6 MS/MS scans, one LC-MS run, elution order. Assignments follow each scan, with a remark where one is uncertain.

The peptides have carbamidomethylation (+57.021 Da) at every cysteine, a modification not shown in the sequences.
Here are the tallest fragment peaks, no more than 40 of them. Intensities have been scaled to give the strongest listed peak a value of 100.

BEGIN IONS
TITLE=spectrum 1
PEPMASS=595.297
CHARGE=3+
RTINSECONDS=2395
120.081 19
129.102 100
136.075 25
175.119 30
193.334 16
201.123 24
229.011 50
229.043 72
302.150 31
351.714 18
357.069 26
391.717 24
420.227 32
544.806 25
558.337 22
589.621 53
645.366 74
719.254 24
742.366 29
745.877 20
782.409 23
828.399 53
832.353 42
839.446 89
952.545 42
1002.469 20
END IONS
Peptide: KGDECELLGHSK[Formyl]NIR
Probability correct: 85%
Could also be: none of these - 15%
Assigned peaks: 175.119 -> y1, 391.717 -> y6++, 420.227 -> y7++, 558.337 -> y4, 589.621 -> p-NH3+++, 645.366 -> y5, 719.254 -> b6, 742.366 -> y12++, 828.399 -> y14++, 832.353 -> b7, 839.446 -> y7, 952.545 -> y8, 1002.469 -> b9

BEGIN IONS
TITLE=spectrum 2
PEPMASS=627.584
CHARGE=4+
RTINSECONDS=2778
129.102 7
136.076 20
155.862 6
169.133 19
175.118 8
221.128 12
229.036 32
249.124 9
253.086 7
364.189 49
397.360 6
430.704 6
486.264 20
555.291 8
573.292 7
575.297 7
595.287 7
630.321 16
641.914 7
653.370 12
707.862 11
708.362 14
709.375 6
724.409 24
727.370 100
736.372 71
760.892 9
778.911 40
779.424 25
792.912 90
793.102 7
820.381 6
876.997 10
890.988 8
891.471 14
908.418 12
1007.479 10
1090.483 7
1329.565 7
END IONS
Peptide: ASRPLGAAPQAEHQGLPVPGSPGGQK
Probability correct: 90%
Could also be: none in contention
Assigned peaks: 129.102 -> y1-H2O, 364.189 -> y8++, 486.264 -> y5, 555.291 -> y6-H2O, 573.292 -> y6, 575.297 -> b12++, 630.321 -> y7, 653.370 -> b7, 707.862 -> b14++, 708.362 -> b14++ iso1, 724.409 -> b8, 727.370 -> y8, 736.372 -> b15++, 792.912 -> b16++

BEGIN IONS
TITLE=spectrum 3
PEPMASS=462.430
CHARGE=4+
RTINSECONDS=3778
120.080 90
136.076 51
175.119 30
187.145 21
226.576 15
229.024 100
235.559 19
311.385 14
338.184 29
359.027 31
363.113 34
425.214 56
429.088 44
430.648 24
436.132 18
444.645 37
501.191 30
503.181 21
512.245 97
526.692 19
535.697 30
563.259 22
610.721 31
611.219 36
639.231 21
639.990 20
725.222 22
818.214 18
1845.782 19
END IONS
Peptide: S[Phospho]FGSEHYLCSSSSYR
Probability correct: 45%
Could also be: SFGS[Phospho]EHYLCSSSSYR - 25%; SFGSEHY[Phospho]LCSSSSYR - 10%; SFGSEHYLCS[Phospho]SSSYR - 5%; none of these - 15%
Same sequence; the site is what is uncertain.
Assigned peaks under the best match: 120.080 -> Imm-F, 136.076 -> Imm-Y, 175.119 -> y1, 338.184 -> y2, 363.113 -> b6++, 425.214 -> y3, 444.645 -> b7++, 501.191 -> b8++, 512.245 -> y4, 725.222 -> b6

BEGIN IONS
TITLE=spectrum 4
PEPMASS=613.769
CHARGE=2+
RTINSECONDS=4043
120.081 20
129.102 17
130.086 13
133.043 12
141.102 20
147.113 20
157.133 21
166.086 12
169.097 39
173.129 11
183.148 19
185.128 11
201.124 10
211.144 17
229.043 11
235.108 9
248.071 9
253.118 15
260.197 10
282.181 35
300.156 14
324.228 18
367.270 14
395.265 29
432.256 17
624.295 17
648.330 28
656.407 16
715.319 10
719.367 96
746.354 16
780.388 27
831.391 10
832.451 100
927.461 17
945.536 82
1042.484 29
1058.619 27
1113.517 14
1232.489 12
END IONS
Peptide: QGLQCQVCSF
Probability correct: 75%
Could also be: none of these - 25%
Assigned peaks: 120.081 -> Imm-F, 133.043 -> Imm-C(cam), 166.086 -> y1, 235.108 -> y2-H2O, 253.118 -> y2, 715.319 -> b6

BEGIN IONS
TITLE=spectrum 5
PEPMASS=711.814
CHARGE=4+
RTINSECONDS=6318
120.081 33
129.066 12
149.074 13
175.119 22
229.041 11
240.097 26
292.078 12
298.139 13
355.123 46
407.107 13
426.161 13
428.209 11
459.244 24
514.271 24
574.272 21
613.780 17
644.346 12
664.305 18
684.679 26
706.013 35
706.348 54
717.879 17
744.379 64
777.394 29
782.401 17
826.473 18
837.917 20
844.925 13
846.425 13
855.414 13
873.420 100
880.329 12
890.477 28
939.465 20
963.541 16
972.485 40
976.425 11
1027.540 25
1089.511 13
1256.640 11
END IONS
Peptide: MCDP[Oxidation]GMTAFEPEALGNLVEGLDFHR and a sodium ion in place of a proton (+21.982 Da), position not fixed by the fragments
Probability correct: 25%
Could also be: MCDPGM[Oxidation]TAFEPEALGNLVEGLDFHR + a sodium ion in place of a proton (+21.982 Da) (site open) - 10%; none of these - 65%
Same sequence; the site is what is uncertain.
Assigned peaks under the best match: 120.081 -> Imm-F, 175.119 -> y1, 292.078 -> b2, 298.139 -> internal PEA, 407.107 -> b3, 428.209 -> y7-H2O++, 459.244 -> y3, 574.272 -> y4, 744.379 -> y6, 855.414 -> y7-H2O, 873.420 -> y7, 972.485 -> y8, 1256.640 -> y11

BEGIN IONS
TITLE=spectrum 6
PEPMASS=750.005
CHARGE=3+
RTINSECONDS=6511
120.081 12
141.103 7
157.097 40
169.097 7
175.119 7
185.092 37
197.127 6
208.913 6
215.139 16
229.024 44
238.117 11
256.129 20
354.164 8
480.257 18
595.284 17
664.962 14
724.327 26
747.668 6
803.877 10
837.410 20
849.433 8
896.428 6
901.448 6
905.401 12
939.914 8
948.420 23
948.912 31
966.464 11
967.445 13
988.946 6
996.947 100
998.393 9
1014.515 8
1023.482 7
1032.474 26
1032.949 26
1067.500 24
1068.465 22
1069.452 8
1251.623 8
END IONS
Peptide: SPAPSSDFADAITELEDAFSR with a sodium ion in place of a proton (+21.982 Da); the site is not settled
Probability correct: 90%
Could also be: none in contention
Assigned peaks: 120.081 -> Imm-F, 141.103 -> internal PA-CO, 157.097 -> a2, 169.097 -> internal PA, 175.119 -> y1, 185.092 -> b2, 197.127 -> internal IT-H2O, 215.139 -> internal IT, 238.117 -> b3-H2O, 256.129 -> b3, 480.257 -> y4, 595.284 -> y5, 664.962 -> y18+++, 724.327 -> y6, 803.877 -> y14++, 837.410 -> y7, 948.420 -> y17++, 996.947 -> y18++, 1067.500 -> y9, 1251.623 -> y11

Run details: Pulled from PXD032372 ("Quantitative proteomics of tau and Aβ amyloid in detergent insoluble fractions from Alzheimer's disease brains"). The sample originates from Homo sapiens. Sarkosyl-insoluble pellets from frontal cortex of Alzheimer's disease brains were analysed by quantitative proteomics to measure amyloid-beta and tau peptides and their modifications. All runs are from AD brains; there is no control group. Proteolysis: trypsin. Spectra were recorded on Orbitrap Eclipse using HCD fragmentation.